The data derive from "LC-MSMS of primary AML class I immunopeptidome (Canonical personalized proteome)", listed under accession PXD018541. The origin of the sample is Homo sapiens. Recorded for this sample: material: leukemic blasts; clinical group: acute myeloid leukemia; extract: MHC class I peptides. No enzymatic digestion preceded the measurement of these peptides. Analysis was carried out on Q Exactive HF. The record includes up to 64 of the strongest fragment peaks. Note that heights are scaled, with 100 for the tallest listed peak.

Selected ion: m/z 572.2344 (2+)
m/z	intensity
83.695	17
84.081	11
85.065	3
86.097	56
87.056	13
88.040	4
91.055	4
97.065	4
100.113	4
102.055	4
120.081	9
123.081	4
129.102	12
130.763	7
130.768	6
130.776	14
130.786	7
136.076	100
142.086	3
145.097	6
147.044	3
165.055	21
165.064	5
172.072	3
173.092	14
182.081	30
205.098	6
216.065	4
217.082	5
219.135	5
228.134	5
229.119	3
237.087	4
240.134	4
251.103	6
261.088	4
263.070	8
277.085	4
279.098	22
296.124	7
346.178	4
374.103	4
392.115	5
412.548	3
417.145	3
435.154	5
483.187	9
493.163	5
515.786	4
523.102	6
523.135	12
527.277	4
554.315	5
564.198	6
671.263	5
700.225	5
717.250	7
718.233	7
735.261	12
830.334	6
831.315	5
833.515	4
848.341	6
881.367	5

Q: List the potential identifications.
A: ATDM(ox)EGNLNY (very high)

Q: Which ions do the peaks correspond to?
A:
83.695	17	unassigned
84.081	11	unassigned
85.065	3	unassigned
86.097	56	immonium L/I
87.056	13	immonium N
88.040	4	immonium D
91.055	4	unassigned
97.065	4	unassigned
100.113	4	unassigned
102.055	4	immonium E
120.081	9	unassigned
123.081	4	unassigned
129.102	12	unassigned
130.763	7	unassigned
130.768	6	unassigned
130.776	14	unassigned
130.786	7	unassigned
136.076	100	immonium Y
142.086	3	unassigned
145.097	6	a2
147.044	3	unassigned
165.055	21	unassigned
165.064	5	unassigned
172.072	3	internal GN
173.092	14	b2
182.081	30	y1
205.098	6	unassigned
216.065	4	unassigned
217.082	5	internal TD
219.135	5	unassigned
228.134	5	internal NL
229.119	3	unassigned
237.087	4	unassigned
240.134	4	unassigned
251.103	6	unassigned
261.088	4	unassigned
263.070	8	internal DM(ox)
277.085	4	internal M(ox)E
279.098	22	y2-NH3
296.124	7	y2
346.178	4	unassigned
374.103	4	internal DM(ox)E-H2O
392.115	5	internal DM(ox)E
412.548	3	unassigned
417.145	3	b4-H2O
435.154	5	b4
483.187	9	unassigned
493.163	5	internal TDM(ox)E
515.786	4	unassigned
523.102	6	unassigned
523.135	12	unassigned
527.277	4	unassigned
554.315	5	unassigned
564.198	6	b5
671.263	5	b7-CH4SO
700.225	5	unassigned
717.250	7	b7-H2O
718.233	7	b7-NH3
735.261	12	b7
830.334	6	b8-H2O
831.315	5	b8-NH3
833.515	4	unassigned
848.341	6	b8
881.367	5	unassigned

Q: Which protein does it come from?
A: Cadherin-4 (CDH4, P55283), residues 361 to 370.

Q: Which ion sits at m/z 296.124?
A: The annotation at m/z 296.124 is y2, which stands for the last 2 residues (NY), charge 1+.

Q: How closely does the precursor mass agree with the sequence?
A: theoretical_mz=572.2348; error=-0.7 ppm.

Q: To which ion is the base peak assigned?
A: Ion immonium Y is the peak at m/z 136.076: the immonium ion of tyrosine.